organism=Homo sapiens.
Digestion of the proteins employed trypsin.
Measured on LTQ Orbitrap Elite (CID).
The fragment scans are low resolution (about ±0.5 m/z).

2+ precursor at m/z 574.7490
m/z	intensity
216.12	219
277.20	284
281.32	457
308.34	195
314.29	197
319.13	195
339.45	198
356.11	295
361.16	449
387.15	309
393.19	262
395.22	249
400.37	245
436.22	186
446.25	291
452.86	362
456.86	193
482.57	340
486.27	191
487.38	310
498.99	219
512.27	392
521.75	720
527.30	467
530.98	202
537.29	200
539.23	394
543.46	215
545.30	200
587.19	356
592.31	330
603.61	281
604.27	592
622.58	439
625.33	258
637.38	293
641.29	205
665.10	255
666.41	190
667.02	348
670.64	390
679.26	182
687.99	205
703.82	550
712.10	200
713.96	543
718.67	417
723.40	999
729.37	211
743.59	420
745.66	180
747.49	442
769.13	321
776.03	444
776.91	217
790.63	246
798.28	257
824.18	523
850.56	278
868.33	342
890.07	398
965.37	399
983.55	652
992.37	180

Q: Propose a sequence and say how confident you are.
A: GGEGTGYFVDF - very strong, 99%

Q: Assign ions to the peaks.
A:
  216.12 a3
  281.32 y2
  527.30 y4
  729.37 y6-H2O
  747.49 y6
  850.56 b9-H2O
  868.33 b9
  983.55 b10

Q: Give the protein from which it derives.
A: Histidine-rich glycoprotein (HRG, P04196), residues 188 to 198.

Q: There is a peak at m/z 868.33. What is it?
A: Ion: b9. m/z: 868.33. Corresponds to the first 9 residues (GGEGTGYFV), charge 1+.

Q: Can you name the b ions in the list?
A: b9 and b10.

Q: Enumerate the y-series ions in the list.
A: y2, y4 and y6.